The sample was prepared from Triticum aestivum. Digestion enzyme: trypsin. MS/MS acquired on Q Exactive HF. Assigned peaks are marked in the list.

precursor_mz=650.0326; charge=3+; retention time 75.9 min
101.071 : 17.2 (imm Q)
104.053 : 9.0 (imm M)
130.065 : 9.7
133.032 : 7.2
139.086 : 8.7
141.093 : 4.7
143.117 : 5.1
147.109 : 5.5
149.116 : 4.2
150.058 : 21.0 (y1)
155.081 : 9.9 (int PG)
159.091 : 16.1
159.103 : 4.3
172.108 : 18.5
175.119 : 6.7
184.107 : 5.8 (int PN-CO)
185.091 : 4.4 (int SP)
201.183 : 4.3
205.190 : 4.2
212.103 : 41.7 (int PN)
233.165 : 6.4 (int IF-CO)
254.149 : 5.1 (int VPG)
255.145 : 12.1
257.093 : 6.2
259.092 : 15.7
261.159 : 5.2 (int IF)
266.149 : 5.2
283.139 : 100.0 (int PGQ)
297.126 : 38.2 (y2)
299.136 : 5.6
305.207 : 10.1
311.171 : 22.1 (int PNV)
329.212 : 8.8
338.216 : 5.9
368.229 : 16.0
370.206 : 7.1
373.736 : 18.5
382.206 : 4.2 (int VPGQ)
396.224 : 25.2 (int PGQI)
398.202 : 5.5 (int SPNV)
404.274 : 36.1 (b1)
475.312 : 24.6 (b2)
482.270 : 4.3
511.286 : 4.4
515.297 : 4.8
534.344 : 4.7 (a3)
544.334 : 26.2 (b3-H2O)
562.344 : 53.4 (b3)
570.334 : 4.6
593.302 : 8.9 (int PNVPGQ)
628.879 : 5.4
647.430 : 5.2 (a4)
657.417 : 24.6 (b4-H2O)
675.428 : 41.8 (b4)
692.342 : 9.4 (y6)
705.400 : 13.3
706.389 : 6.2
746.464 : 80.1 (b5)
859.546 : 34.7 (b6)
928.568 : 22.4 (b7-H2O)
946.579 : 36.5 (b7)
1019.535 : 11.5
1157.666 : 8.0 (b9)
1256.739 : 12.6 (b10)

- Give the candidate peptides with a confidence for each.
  {"[iTRAQ8plex]-VASIALSPNVPGQIFM": "high"}

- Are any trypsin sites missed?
  No.

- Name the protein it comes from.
  Alanine aminotransferase 2 (CAMPLR22A2D_LOCUS2587, A0A7H4LH89), residues 321 to 336; it is shared, with other genes numbering 3.

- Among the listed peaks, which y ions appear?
  y1, y2 and y6.

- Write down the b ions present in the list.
  b1, b2, b3, b4, b5, b6, b7, b9 and b10.